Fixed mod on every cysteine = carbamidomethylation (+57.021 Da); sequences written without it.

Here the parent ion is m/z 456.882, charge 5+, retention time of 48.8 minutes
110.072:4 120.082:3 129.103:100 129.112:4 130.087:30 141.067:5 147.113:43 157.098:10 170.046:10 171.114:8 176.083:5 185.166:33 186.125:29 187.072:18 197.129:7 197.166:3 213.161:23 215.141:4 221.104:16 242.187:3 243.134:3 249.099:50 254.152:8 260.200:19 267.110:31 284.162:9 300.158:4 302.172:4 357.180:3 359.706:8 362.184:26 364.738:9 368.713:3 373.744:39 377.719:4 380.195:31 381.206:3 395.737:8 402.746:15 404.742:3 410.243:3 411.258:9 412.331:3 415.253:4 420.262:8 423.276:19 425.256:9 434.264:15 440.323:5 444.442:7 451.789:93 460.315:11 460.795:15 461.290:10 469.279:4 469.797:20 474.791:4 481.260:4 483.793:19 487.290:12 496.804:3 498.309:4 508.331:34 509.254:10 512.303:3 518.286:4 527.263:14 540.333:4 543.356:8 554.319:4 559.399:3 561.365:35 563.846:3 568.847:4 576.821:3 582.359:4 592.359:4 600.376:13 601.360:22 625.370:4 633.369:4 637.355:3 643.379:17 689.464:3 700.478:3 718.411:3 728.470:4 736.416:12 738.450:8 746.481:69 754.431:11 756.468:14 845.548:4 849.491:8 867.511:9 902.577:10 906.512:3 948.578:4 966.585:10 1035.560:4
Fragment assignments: 147.113 y1 +K, 260.200 y2 +I, 460.315 y4 +SI, 561.365 y5 +T, 689.464 y6 +K, 746.481 y7 +G, 373.744 y7²⁺, 845.548 y8 +V, 423.276 y8²⁺, 902.577 y9 +G, 451.789 y9²⁺, 508.331 y10²⁺ +L, 601.360 y12²⁺ +GE, 267.110 b2 +EH, 380.195 b3 +L, 527.263 b4 +F, 754.431 b6 +KV, 377.719 b6²⁺, 867.511 b7 +L, 434.264 b7²⁺, 966.585 b8 +V, 483.793 b8²⁺, 540.333 b9²⁺ +I, 568.847 b10²⁺ +G, 633.369 b11²⁺ +E, 718.411 b13²⁺ +LG, 512.303 b14³⁺ +V, 129.103 y1-H2O, 130.087 y1-NH3, 242.187 y2-H2O, 543.356 y5-H2O, 728.470 y7-H2O, 364.738 y7-H2O²⁺, 563.846 y11-H2O²⁺, 592.359 y12-H2O²⁺, 249.099 b2-H2O, 362.184 b3-H2O, 509.254 b4-H2O, 637.355 b5-H2O, 736.416 b6-H2O, 368.713 b6-H2O²⁺, 849.491 b7-H2O, 425.256 b7-H2O²⁺, 948.578 b8-H2O, 474.791 b8-H2O²⁺, 157.098 internal GV, 171.114 internal IG, 185.166 internal VL-CO, 186.125 internal GK, 187.072 internal GE, 213.161 internal VL, 215.141 internal EL-CO, 243.134 internal EL, 284.162 internal TSI-H2O, 300.158 internal IGE, 302.172 internal TSI, 357.180 internal GELG, 440.323 internal KVLV, 110.072 imm. H, 120.082 imm. F
Top hit: EHLFKVLVIGELGVGKTSIIK, probability 0.99
Modified residues: none; Cleavages seen: 17 of 20; Taxon: Homo sapiens

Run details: Derived from Homo sapiens. Proteins were subjected to digestion with trypsin. Fragmentation was done with HCD.